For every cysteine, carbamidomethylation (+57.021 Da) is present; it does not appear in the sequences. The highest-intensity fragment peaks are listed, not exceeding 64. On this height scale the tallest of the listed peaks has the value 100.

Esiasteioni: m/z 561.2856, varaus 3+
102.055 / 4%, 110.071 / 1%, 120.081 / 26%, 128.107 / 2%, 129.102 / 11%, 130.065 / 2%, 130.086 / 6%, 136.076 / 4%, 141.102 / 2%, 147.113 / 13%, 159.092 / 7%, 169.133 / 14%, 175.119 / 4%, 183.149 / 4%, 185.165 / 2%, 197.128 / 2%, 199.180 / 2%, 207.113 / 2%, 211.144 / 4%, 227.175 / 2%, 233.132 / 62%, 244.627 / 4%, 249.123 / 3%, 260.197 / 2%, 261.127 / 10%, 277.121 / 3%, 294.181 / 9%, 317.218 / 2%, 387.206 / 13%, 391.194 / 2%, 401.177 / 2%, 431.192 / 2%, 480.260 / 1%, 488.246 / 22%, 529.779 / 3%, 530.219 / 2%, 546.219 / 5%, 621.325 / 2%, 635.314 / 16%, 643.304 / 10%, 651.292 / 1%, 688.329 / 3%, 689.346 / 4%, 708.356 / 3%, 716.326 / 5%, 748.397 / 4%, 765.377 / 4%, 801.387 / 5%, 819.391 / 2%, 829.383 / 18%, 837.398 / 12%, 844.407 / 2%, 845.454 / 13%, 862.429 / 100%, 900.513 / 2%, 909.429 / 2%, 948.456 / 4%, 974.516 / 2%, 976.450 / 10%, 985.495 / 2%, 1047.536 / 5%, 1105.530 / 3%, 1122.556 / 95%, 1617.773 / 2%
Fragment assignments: 102.055 = imm. E; 120.081 = imm. F; 136.076 = imm. Y; 175.119 = y(1); 244.627 = y(4)++; 391.194 = y(3); 488.246 = y(4); 621.325 = b(5); 635.314 = y(5); 708.356 = b(6); 748.397 = y(6); 819.391 = b(7)-H2O; 837.398 = b(7); 845.454 = y(7); 1047.536 = b(9)
Call: KETVYSEPLFPSER
How sure: 0.99
Calculated mass: 1680.8359 Da
Precursor mass error: -0.6 ppm
Explained intensity: 21%
Backbone bonds with an ion: 8 of 13
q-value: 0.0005
Neutral mass: 1680.835 Da
Order not shown by the fragments: K1-Y5, S12-E13

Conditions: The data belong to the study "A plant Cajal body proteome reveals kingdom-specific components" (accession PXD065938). Sample species: Nicotiana benthamiana. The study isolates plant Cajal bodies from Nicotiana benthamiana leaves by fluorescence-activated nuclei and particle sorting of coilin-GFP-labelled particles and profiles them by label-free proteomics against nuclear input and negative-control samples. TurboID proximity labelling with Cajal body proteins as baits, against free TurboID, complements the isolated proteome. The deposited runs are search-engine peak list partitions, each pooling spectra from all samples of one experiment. Recorded for this sample: material: leaf nuclear fractions and isolated Cajal bodies; extract: fluorescence-activated sorted nuclei and particles, crosslink reversed; method: label-free, Orbitrap Exploris 480, top20 HCD; pooled peak list. Protein digestion was performed with trypsin. The peak lists were processed by MaxQuant, which moves fragments of known charge to their 1+ m/z.